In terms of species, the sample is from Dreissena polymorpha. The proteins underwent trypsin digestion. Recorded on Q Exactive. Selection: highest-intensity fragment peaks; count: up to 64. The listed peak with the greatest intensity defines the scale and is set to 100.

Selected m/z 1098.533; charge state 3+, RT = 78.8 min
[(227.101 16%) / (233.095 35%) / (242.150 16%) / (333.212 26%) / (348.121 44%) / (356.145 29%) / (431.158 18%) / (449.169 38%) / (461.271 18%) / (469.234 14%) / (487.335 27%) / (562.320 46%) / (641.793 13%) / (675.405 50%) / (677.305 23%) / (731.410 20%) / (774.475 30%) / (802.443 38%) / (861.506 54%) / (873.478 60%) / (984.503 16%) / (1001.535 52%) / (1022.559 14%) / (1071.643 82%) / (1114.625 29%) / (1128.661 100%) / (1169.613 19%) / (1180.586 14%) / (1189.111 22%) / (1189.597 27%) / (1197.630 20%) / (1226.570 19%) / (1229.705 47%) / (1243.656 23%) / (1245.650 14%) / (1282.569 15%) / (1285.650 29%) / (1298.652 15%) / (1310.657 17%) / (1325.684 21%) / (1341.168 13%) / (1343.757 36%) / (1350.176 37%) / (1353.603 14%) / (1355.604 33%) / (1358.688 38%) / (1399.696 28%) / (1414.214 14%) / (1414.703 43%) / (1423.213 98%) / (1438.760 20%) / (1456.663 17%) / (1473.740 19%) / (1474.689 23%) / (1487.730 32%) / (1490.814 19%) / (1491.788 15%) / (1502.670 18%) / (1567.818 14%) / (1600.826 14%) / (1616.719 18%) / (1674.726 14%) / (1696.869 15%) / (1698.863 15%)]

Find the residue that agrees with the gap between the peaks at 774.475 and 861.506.
It works out to 87.031, which fits serine (S) (residue mass 87.032).

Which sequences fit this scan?
SEMTPEELSQREQEEFNTGPLSVLTQSVK
Estimated confidence: 99%

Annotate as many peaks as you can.
ion	m/z
y3	333.21
y4	461.27
y5	562.32
y6	675.41
y7	774.48
y8	861.51
y10	1071.64
y11	1128.66
y12	1229.71
y13	1343.76
y14	1490.81
y21(2+)	1189.11
y22(2+)	1245.65
y25(2+)	1423.21
y26(2+)	1473.74
b3	348.12
b4	449.17
b14	1674.73
y21-17(2+)	1180.59
y25-18(2+)	1414.21
y25-17(2+)	1414.70
b4-18	431.16
PE internal	227.10
MT internal	233.10
PEE internal	356.15